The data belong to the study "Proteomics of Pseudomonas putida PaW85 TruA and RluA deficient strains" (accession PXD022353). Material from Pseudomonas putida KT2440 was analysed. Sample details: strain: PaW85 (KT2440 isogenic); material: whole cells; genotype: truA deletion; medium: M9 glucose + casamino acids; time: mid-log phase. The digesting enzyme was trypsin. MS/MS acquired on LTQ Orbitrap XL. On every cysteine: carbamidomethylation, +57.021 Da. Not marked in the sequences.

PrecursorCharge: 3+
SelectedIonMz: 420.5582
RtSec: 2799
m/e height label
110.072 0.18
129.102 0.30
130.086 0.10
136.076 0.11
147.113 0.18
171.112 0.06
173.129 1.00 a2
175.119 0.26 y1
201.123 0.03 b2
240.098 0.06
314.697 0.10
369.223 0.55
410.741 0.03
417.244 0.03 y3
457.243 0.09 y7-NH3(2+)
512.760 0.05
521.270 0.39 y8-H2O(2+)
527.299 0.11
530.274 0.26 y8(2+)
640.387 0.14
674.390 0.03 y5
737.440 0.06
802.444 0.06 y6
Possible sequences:
1. SIEQQEKLER 99%
Modifications: none; Formula: C52H90N16O20; Monoisotopic mass: 1258.6517 Da; Cleavages seen: 5 of 9; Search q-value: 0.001; From protein: diguanylate cyclase (PP_0129, Q88RK0); Location: 15-24